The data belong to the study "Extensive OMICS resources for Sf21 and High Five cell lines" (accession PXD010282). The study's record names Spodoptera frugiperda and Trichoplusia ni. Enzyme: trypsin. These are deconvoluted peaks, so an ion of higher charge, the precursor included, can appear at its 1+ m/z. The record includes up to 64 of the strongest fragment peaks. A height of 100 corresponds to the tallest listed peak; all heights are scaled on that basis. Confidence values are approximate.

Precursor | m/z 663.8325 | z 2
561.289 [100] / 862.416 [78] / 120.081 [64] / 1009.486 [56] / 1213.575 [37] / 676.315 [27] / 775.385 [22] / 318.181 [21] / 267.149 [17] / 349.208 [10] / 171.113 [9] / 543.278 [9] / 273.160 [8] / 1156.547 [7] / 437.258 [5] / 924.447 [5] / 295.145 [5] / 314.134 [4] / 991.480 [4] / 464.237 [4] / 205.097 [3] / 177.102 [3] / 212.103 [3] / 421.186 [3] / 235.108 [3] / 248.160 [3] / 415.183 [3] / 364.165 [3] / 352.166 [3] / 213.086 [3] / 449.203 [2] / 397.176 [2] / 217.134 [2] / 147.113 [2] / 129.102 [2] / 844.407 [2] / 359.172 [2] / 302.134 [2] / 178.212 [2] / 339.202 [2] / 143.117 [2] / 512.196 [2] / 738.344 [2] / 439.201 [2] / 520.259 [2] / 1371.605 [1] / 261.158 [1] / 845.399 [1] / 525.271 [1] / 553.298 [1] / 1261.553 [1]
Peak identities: Imm-F 120.081, y1-H2O 129.102, a2 143.117, y1 147.113, b2 171.113, internal-GF-CO 177.102, internal-GF 205.097, internal-DP 213.086, internal-FS 235.108, y2 248.160, internal-FF-CO 267.149, internal-FF 295.145, internal-SVD 302.134, internal-PDT 314.134, b3 318.181, y3 349.208, internal-GFF 352.166, internal-PDTT 415.183, internal-GFFS 439.201, internal-FSVD 449.203, y4 464.237, y5-H2O 543.278, y5 561.289, y6 676.315, y7 775.385, y8-H2O 844.407, y8 862.416, y9-H2O 991.480, y9 1009.486, y10 1156.547, y11 1213.575
Peptide: IGFFSVDPDTTK
Estimated confidence: 0.99
Chemical formula: C61H91N13O20 | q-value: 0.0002 | Protein's organism: Trichoplusia ni